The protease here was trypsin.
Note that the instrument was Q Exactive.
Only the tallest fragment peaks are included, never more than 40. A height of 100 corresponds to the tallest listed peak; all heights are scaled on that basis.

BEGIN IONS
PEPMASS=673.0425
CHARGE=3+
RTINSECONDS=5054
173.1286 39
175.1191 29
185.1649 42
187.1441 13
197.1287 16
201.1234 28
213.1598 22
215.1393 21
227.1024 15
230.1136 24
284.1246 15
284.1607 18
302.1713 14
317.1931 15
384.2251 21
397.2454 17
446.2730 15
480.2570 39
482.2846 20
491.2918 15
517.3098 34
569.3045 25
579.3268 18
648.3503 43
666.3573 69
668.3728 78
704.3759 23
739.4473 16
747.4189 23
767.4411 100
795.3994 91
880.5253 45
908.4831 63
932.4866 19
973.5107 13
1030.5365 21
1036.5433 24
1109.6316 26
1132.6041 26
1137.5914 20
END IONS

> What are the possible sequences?
  RPTDVVVLTQLESVYAAR [99%]

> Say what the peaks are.
y1 at 175.1191; y3 at 317.1931; y4 at 480.2570; y5 at 579.3268; y6 at 666.3573; y7 at 795.3994; y8 at 908.4831; y9 at 1036.5433; y10 at 1137.5914; b5 at 569.3045; b6 at 668.3728; b7 at 767.4411; b7(2+) at 384.2251; b8 at 880.5253; b9(2+) at 491.2918; b10 at 1109.6316; y6-18 at 648.3503; b9-18(2+) at 482.2846; a7 at 739.4473; internal VL-28 at 185.1649; internal LT-28 at 187.1441; internal LT-18 at 197.1287; internal VL at 213.1598; internal LT at 215.1393; internal TQ at 230.1136